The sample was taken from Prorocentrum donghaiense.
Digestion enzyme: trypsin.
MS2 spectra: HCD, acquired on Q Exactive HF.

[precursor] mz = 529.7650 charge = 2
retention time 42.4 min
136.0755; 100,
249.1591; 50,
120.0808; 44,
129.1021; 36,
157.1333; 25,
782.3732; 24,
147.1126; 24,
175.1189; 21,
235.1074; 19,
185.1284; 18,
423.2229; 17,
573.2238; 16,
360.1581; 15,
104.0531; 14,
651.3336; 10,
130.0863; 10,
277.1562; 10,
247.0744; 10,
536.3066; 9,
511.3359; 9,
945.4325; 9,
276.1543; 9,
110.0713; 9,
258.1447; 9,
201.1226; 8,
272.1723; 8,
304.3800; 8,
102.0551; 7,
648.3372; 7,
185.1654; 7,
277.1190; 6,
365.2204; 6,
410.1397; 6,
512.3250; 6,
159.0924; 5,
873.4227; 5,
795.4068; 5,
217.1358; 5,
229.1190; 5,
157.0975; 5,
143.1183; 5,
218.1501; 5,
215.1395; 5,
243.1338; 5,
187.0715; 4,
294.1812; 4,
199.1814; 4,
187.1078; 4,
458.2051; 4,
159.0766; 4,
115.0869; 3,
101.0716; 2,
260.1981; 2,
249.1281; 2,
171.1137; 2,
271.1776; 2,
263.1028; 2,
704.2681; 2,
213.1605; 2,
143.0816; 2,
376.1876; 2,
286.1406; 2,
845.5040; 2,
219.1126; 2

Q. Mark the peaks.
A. 102.0551 = immonium E, 104.0531 = immonium M, 120.0808 = immonium F, 129.1021 = y1-H2O, 130.0863 = y1-NH3, 136.0755 = immonium Y, 147.1126 = y1, 201.1226 = int DI-CO, 229.1190 = int DI, 247.0744 = int MD, 249.1591 = a2, 258.1447 = y2-H2O, 276.1543 = y2, 277.1190 = int FE, 277.1562 = b2, 360.1581 = int MDI, 376.1876 = int DIF, 410.1397 = int YMD, 423.2229 = y3, 536.3066 = y4, 651.3336 = y5, 782.3732 = y6, 945.4325 = y7

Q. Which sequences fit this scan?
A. LYMDIFEK (prob. 0.99)

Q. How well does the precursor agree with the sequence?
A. The m/z should be 529.7650 in theory, so the error is 0.0 ppm.

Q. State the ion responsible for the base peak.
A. The ion at m/z 136.0755 is immonium Y, corresponding to the immonium ion of tyrosine.

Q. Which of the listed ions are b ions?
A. b2.

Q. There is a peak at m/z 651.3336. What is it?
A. m/z 651.3336: y5, the last 5 residues (DIFEK), charge 1+.